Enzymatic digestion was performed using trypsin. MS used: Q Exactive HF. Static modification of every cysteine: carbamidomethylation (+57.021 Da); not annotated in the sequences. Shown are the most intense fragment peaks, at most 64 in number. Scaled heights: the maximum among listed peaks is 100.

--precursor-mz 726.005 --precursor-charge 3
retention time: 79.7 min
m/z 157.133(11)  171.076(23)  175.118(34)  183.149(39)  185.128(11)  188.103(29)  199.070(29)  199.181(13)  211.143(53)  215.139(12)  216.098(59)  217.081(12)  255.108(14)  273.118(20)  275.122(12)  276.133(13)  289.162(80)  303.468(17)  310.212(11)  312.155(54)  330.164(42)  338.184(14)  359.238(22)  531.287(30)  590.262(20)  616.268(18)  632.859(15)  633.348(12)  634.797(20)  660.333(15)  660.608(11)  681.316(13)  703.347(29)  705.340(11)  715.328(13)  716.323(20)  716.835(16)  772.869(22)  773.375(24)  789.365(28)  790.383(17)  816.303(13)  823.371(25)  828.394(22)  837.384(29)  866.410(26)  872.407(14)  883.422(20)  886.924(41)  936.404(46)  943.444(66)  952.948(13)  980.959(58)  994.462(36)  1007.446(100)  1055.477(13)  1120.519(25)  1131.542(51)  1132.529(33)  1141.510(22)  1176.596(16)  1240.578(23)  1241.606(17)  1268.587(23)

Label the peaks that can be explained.
175.12 = y1 +R, 289.16 = y2 +N, 590.26 = y4 +WD, 703.35 = y5 +L, 866.41 = y6 +Y, 994.46 = y7 +Q, 1131.54 = y8 +H, 1268.59 = y9 +H, 634.80 = y9(2+), 716.32 = y10(2+) +Y, 772.87 = y11(2+) +L, 837.38 = y12(2+) +E, 980.96 = y15(2+) +GMV, 216.10 = b2 +NT, 273.12 = b3 +G, 886.92 = b14(2+), 828.39 = y12-H2O(2+), 943.44 = y14-H2O(2+), 199.07 = b2-NH3, 255.11 = b3-H2O, 188.10 = a2, 275.12 = internal HH, 773.38 = y11(2+) 13C

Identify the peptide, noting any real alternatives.
NTGMVELYHHQYLWDNR
P(correct): 99%
Runners-up: none
Likely also present: ESLIAM(ox)EEGDALR/2 at m/z 725.35, with 217.08 = b2, 330.16 = b3, 359.24 = y3, 531.29 = y5, 789.37 = y7, 936.40 = y8, 1007.45 = y9, 1120.52 = y10